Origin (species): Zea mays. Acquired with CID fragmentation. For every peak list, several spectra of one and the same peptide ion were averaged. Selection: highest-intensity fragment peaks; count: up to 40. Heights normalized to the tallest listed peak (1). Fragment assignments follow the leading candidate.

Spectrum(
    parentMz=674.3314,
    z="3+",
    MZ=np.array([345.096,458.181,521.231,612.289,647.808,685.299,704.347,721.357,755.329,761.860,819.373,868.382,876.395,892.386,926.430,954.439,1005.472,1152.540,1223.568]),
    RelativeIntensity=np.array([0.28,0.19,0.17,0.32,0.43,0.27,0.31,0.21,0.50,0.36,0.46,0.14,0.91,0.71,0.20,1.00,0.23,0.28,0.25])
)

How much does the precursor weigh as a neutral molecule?
In daltons, 2019.972, from (m/z − 1.00728) × 3.

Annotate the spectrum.
521.23 y4+ | 755.33 y6+ | 892.39 y7+ | 1005.47 y8+ | 1152.54 y9+ | 1223.57 y10+ | 612.29 y10++ | 647.81 y11++ | 704.35 y12++ | 761.86 y13++ | 819.37 y14++ | 876.40 y15++ | 954.44 y17++ | 345.10 internal NDD | 458.18 internal NDDL

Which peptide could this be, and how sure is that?
IGVNDDLAAFLHAYMENK (confident)

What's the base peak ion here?
What appears at m/z 954.439 is y17++, namely the last 17 residues (GVNDDLAAFLHAYMENK), charge 2+.